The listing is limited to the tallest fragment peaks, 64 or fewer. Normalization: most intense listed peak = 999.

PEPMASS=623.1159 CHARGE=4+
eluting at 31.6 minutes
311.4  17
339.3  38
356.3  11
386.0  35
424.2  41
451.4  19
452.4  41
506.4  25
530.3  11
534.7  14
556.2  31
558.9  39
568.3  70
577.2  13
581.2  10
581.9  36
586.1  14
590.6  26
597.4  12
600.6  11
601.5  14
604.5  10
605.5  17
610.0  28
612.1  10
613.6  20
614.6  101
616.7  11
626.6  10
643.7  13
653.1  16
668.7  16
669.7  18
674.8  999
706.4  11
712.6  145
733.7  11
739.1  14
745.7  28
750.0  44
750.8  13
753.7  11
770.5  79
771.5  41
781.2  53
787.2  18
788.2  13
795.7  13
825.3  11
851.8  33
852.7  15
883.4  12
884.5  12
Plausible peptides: {"QNIIPASTGAAKAVGKVIPELNGKL": 0.99}
Modified residues: none | Molecular formula: C111H193N31O33 | Calculated mass: 2488.4377 Da | From protein: Glyceraldehyde-3-phosphate dehydrogenase (GAPDH, P04406) | Location: 204-228 | Species: Homo sapiens
Annotated peaks: 770.5 is y_7, 674.8 is y_21^3, 712.6 is y_22^3, 771.5 is y_7+i

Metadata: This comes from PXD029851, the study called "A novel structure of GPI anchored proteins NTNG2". This sample is of Homo sapiens origin. Experimental condition: strain: Expi293F; material: purified protein from PI-PLC-released cell supernatant; genotype: transient expression of HA-NTNG2; extract: HA affinity purification, in-gel chymotrypsin digest. The enzyme used for digestion was chymotrypsin. Acquired on LTQ Orbitrap Velos. The fragment scans are low resolution (about ±0.5 m/z).